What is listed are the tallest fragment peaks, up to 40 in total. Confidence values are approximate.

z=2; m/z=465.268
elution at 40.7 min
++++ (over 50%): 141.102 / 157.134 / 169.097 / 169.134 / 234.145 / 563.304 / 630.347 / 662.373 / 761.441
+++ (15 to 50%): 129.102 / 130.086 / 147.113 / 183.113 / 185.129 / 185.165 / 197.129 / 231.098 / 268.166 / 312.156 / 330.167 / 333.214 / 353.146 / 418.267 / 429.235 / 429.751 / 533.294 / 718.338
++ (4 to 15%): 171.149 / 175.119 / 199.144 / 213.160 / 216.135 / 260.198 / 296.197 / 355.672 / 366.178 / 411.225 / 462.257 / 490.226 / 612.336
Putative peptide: APVVTEVSK
Certainty: very strong, 99%
Other candidates: none
Mods: none; Chemical formula: C41H72N10O14; Theoretical neutral mass: 928.5229 Da; Share of listed intensity explained: 67%; Bond coverage: 8 of 8; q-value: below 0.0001; Taxon: Fusobacterium nucleatum
Peak labels:
147.113: y1
234.145: y2
333.214: y3
462.257: y4
563.304: y5
662.373: y6
761.441: y7
429.751: y8^2
169.097: b2
268.166: b3
129.102: y1-H2O
130.086: y1-NH3
216.135: y2-H2O
141.102: a2
169.134: int(PV-CO)
171.149: int(VV-CO)
197.129: int(PV)
199.144: int(VV)
231.098: int(TE)
296.197: int(PVV)
312.156: int(VTE-H2O)
330.167: int(VTE)
429.235: int(VVTE)

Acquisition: The sample material stems from Fusobacterium nucleatum subsp. nucleatum ATCC 23726. The sample: strain: ATCC 23726; material: cells; genome: NZ_CP028109.1. Cleavage enzyme: trypsin. Setup: Orbitrap Fusion, HCD.